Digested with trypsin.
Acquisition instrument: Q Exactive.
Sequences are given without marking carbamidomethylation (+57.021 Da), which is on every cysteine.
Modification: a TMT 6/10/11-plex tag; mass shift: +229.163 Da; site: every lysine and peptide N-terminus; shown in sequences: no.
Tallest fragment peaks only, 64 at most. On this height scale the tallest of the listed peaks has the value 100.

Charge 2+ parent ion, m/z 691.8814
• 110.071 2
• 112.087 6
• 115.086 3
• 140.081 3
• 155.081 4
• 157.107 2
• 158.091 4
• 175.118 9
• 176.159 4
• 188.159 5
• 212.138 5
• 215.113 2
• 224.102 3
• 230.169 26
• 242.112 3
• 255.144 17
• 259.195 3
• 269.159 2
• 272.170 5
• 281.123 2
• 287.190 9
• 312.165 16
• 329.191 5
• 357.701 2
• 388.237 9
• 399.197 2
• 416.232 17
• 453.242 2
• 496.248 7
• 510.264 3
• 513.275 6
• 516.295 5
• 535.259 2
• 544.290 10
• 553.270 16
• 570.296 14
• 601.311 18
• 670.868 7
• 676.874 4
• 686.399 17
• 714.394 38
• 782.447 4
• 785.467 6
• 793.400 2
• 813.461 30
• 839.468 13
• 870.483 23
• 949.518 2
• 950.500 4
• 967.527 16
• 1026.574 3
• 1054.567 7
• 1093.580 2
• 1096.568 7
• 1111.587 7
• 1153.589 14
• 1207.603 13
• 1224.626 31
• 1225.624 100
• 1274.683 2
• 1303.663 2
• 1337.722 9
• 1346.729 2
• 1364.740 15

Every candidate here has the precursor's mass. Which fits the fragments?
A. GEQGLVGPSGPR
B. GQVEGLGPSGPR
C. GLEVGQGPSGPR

Which one? A, GEQGLVGPSGPR.

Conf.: 99%
Peak labels: 112.087 (imm R-NH3) | 155.081 (int GP) | 157.107 (y1-H2O) | 158.091 (y1-NH3) | 175.118 (y1) | 224.102 (int GPS-H2O) | 230.169 (cleaved tag) | 242.112 (int GPS) | 255.144 (y2-NH3) | 259.195 (a1) | 272.170 (y2) | 287.190 (b1) | 312.165 (y3-NH3) | 329.191 (y3) | 388.237 (a2) | 399.197 (y4-NH3) | 416.232 (b2) | 496.248 (y5-NH3) | 513.275 (y5) | 516.295 (a3) | 544.290 (b3) | 553.270 (y6-NH3) | 570.296 (y6) | 601.311 (b4) | 686.399 (a5) | 714.394 (b5) | 782.447 (y8) | 785.467 (a6) | 813.461 (b6) | 839.468 (y9) | 870.483 (b7) | 949.518 (b8-H2O) | 950.500 (b8-NH3) | 967.527 (b8) | 1026.574 (a9) | 1054.567 (b9) | 1093.580 (b10-H2O) | 1096.568 (y11) | 1111.587 (b10)